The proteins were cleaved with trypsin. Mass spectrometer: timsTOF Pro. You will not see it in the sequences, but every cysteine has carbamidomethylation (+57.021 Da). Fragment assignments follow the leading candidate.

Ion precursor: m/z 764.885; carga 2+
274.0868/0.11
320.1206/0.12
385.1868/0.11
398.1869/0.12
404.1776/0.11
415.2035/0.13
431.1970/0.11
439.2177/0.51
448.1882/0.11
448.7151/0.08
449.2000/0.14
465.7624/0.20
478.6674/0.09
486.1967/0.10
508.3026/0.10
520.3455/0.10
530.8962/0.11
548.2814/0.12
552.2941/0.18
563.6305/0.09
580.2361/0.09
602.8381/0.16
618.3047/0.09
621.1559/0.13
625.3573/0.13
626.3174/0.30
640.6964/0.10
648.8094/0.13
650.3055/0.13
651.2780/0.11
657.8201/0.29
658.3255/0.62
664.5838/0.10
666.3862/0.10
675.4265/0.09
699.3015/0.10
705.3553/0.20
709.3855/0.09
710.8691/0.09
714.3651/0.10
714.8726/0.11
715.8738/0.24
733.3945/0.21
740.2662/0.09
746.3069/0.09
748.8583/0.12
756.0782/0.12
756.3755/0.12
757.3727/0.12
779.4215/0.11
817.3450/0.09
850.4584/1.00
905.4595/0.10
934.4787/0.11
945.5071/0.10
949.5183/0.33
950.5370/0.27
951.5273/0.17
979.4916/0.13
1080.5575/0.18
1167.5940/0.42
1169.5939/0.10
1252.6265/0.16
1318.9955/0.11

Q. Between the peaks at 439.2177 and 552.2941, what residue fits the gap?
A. Observed difference: 113.0764. Matching residue: leucine or isoleucine (L/I). Residue mass: 113.0841.

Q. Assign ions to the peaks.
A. y3 (439.2177) | y4 (552.2941) | y6 (779.4215) | y7 (850.4584) | y8 (949.5183) | y9 (1080.5575) | y10 (1167.5940) | y11++ (657.8201) | y12++ (714.3651) | b4 (449.2000) | b5 (580.2361) | y11-H2O++ (648.8094) | y12-H2O++ (705.3553) | b4-H2O (431.1970) | prec-NH3++ (756.3755) | y12++ M+1 (714.8726)

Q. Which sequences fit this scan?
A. TLM(ox)SMVANLLYEK (prob. 0.99)